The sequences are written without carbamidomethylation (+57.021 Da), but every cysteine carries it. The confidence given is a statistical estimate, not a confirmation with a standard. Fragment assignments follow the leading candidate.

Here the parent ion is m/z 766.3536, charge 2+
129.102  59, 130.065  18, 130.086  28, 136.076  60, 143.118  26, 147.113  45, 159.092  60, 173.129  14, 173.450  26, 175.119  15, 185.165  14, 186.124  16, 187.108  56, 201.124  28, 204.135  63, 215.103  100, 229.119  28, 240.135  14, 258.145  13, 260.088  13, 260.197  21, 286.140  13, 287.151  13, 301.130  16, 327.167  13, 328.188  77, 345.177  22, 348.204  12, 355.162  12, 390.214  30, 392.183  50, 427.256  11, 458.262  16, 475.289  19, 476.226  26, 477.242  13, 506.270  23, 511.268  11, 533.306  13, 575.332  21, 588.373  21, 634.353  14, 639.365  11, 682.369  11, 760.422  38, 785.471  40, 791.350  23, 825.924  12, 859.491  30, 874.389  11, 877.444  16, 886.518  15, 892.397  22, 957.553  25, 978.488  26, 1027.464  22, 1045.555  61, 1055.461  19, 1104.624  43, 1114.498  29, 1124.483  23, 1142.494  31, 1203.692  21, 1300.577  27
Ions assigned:
ion	m/z
y(1)-18	129.102
y(1)-17	130.086
Y immonium	136.076
y(1)	147.113
W immonium	159.092
y(2)-18	186.124
y(2)-17	187.108
y(2)	204.135
b(2)-17	287.151
y(3)	390.214
b(4)	476.226
y(4)	477.242
b(6)	791.350
b(7)-18	874.389
b(7)	892.397
a(8)	1027.464
b(8)	1055.461
a(9)	1114.498
b(9)-18	1124.483
b(9)	1142.494
Potential peptides:
* FRGDWETYSWGK (99%)
Elemental formula: C72H94N18O20; Intensity explained: 38%; Bonds covered: 7 of 11; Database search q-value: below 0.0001; Residues whose order the peaks leave open: F1-D4, W5-E6
Probable second peptide in the scan: DVIVFATPLHYKK (2+, m/z 765.94): b(2) 215.103, b(3) 328.188, b(4) 427.256, y(4) 575.332, y(6) 785.471, y(7) 886.518, y(8) 957.553, y(9) 1104.624, y(10) 1203.692

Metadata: Sample source (organism): Fusobacterium nucleatum subsp. nucleatum ATCC 23726. Sample details: strain: ATCC 23726; material: cells; genome: NZ_CP028109.1. Peptides were generated by digestion with trypsin. Spectra were acquired by HCD fragmentation; the instrument was Orbitrap Fusion.